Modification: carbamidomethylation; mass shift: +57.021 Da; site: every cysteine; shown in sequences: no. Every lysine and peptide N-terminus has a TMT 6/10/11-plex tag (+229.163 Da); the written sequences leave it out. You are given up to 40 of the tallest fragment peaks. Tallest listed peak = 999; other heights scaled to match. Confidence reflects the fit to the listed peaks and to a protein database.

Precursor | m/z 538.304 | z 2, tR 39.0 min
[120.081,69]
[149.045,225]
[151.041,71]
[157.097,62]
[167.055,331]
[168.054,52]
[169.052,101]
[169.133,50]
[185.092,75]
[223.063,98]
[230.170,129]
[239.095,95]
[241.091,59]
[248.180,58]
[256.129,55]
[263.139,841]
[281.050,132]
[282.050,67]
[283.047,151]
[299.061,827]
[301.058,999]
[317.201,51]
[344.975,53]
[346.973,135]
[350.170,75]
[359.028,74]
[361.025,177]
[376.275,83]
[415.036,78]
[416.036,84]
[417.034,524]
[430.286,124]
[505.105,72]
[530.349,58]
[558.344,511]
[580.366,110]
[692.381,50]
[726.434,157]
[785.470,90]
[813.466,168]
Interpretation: SLQPASPF
Estimated probability: 0.95
Alternatives: none close
Mods: only the fixed ones
Chemical formula: C47[13C]4H79N10[15N]O14
Monoisotopic mass: 1074.5913 Da
Intensity explained: 32%
Cleavages seen: 5 of 7
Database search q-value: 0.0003
Order not shown by the fragments: P4-A5, P7-F8
Explained peaks:
| m/z | ion |
|---|---|
| 120.081 | F immonium |
| 230.170 | whole tag |
| 256.129 | internal PAS |
| 263.139 | y2 |
| 317.201 | b1 |
| 350.170 | y3 |
| 430.286 | b2 |
| 530.349 | a3 |
| 558.344 | b3 |
| 726.434 | b5 |
| 785.470 | a6 |
| 813.466 | b6 |

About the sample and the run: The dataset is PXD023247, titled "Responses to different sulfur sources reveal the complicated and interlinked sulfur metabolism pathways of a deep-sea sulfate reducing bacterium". The sample was taken from Oceanidesulfovibrio marinus. The sample: run type: fraction series; strain: CS1; material: cells. Peptides were produced with trypsin as the protease. Mass spectrometer: Q Exactive Plus. Fragmentation method: HCD.